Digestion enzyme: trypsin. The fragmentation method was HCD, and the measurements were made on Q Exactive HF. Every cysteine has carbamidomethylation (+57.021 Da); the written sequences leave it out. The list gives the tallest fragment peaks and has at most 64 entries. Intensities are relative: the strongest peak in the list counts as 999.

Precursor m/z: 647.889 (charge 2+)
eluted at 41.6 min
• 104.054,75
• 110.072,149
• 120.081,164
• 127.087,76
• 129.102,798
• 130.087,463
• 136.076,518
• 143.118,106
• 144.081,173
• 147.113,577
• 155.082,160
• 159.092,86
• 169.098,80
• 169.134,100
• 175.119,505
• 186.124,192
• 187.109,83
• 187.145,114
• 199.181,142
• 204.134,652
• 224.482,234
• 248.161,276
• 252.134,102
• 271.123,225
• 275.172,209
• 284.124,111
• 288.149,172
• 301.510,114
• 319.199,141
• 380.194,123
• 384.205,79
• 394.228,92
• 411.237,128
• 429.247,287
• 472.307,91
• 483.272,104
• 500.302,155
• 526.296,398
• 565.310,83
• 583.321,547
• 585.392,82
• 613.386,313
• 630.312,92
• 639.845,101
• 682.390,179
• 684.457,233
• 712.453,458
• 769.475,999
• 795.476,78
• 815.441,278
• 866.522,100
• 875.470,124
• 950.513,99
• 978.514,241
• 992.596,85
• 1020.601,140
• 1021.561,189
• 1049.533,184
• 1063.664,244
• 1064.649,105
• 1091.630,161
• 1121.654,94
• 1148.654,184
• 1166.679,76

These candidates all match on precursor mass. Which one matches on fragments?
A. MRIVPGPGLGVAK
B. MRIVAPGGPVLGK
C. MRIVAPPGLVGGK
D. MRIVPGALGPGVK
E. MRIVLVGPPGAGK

E, which is MRIVLVGPPGAGK.

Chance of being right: 0.99
Explained peaks: 147.113: y1, 204.134: y2, 275.172: y3, 429.247: y5, 526.296: y6, 583.321: y7, 682.390: y8, 795.476: y9, 288.149: b2, 500.302: b4, 613.386: b5, 712.453: b6, 769.475: b7, 866.522: b8, 1020.601: b10, 1091.630: b11, 1148.654: b12, 129.102: y1-H2O, 130.087: y1-NH3, 186.124: y2-H2O, 187.109: y2-NH3, 271.123: b2-NH3, 384.205: b3-NH3, 483.272: b4-NH3, 472.307: a4, 585.392: a5, 684.457: a6, 127.087: int(GP-CO), 155.082: int(GP), 252.134: int(GPP), 380.194: int(PPGAG), 104.054: Imm-M